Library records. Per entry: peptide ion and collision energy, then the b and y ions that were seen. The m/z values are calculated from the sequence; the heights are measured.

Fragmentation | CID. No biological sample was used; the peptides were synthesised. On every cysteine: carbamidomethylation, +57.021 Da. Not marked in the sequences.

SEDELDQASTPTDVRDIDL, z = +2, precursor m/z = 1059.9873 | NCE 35
332.109: I = 16 <b3>
360.213: I = 13 <y3>
461.151: I = 32 <b4>
475.240: I = 18 <y4>
522.272: I = 20 <y9++>
574.235: I = 38 <b5>
616.312: I = 7 <y11++>
631.341: I = 205 <y5>
689.262: I = 96 <b6>
715.860: I = 30 <y13++>
730.409: I = 226 <y6>
773.373: I = 9 <y14++>
817.321: I = 74 <b7>
822.871: I = 22 <b15++>
829.915: I = 35 <y15++>
845.436: I = 104 <y7>
880.384: I = 90 <b16++>
888.358: I = 239 <b8>
894.437: I = 75 <y16++>
936.927: I = 131 <b17++>
946.484: I = 78 <y8>
951.950: I = 55 <y17++>
975.390: I = 136 <b9>
994.440: I = 210 <b18++>
1016.471: I = 67 <y18++>
1043.537: I = 999 <y9>
1076.438: I = 117 <b10>
1144.584: I = 280 <y10>
1173.491: I = 8 <b11>
1231.616: I = 331 <y11>
1274.538: I = 43 <b12>
1302.654: I = 174 <y12>
1389.565: I = 128 <b13>
1430.712: I = 73 <y13>
1488.634: I = 126 <b14>
1545.739: I = 87 <y14>
1759.762: I = 13 <b16>
1787.866: I = 1 <y16>
1872.846: I = 11 <b17>
1902.893: I = 1 <y17>

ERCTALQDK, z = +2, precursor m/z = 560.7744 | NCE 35
252.145: I = 8 <y4++>
262.140: I = 353 <y2>
274.118: I = 30 <b4++>
286.151: I = 61 <b2>
338.187: I = 22 <y6++>
366.179: I = 28 <b6++>
390.198: I = 88 <y3>
418.203: I = 109 <y7++>
446.182: I = 135 <b3>
487.722: I = 92 <b8++>
496.253: I = 999 <y8++>
503.282: I = 249 <y4>
547.229: I = 92 <b4>
574.320: I = 127 <y5>
618.266: I = 179 <b5>
675.367: I = 56 <y6>
731.350: I = 611 <b6>
835.398: I = 44 <y7>
859.409: I = 660 <b7>
974.436: I = 458 <b8>
991.499: I = 55 <y8>

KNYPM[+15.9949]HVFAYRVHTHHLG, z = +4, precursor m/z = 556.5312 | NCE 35
155.085: I = 1 <y4+++>
189.123: I = 47 <y2>
232.124: I = 10 <y4++>
234.454: I = 7 <y6+++>
243.145: I = 26 <b2>
252.134: I = 21 <b4++>
263.123: I = 5 <b6+++>
267.477: I = 9 <y7+++>
282.648: I = 15 <y5++>
296.146: I = 10 <b7+++>
319.511: I = 9 <y8+++>
325.652: I = 18 <b5++>
326.182: I = 87 <y3>
345.169: I = 26 <b8+++>
351.178: I = 19 <y6++>
394.181: I = 268 <b6++>
397.544: I = 47 <y10+++>
406.208: I = 42 <b3>
423.202: I = 32 <b10+++>
443.716: I = 482 <b7++>
446.567: I = 31 <y11+++>
463.241: I = 83 <y4>
475.236: I = 92 <b11+++>
478.762: I = 24 <y8++>
479.590: I = 78 <y12+++>
503.261: I = 226 <b4>
508.259: I = 63 <b12+++>
517.250: I = 114 <b8++>
525.276: I = 250 <y13+++>
560.294: I = 28 <y9++>
564.289: I = 31 <y5>
574.288: I = 45 <y14+++>
595.812: I = 110 <y10++>
606.639: I = 519 <y15+++>
633.314: I = 253 <b15+++>
634.300: I = 78 <b10++>
650.297: I = 110 <b5>
660.993: I = 234 <y16+++>
669.347: I = 999 <y11++>
679.000: I = 475 <b16+++>
699.008: I = 365 <y17+++>
701.348: I = 53 <y6>
712.351: I = 148 <b11++>
716.695: I = 94 <b17+++>
718.881: I = 399 <y12++>
761.885: I = 69 <b12++>
787.356: I = 302 <b6>
787.410: I = 302 <y13++>
800.416: I = 26 <y7>
830.414: I = 15 <b13++>
860.928: I = 18 <y14++>
880.938: I = 22 <b14++>
886.424: I = 24 <b7>
909.454: I = 239 <y15++>
949.468: I = 94 <b15++>
956.517: I = 8 <y8>
1033.492: I = 1 <b8>
1074.539: I = 1 <b17++>
1104.530: I = 1 <b9>
1119.581: I = 2 <y9>
1190.618: I = 2 <y10>
1267.593: I = 1 <b10>
1337.686: I = 2 <y11>

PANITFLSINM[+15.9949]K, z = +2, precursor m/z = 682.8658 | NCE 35
283.140: I = 260 <b3>
294.148: I = 39 <y2>
361.199: I = 3 <y6++>
396.224: I = 251 <b4>
408.191: I = 276 <y3>
485.257: I = 4 <y8++>
497.272: I = 136 <b5>
521.275: I = 146 <y4>
598.821: I = 26 <y10++>
608.307: I = 676 <y5>
634.339: I = 15 <y11++>
644.340: I = 147 <b6>
721.391: I = 414 <y6>
757.424: I = 284 <b7>
844.456: I = 85 <b8>
868.460: I = 480 <y7>
957.540: I = 30 <b9>
969.507: I = 999 <y8>
1071.583: I = 34 <b10>
1082.591: I = 125 <y9>
1196.634: I = 196 <y10>
1218.619: I = 21 <b11>
1267.672: I = 23 <y11>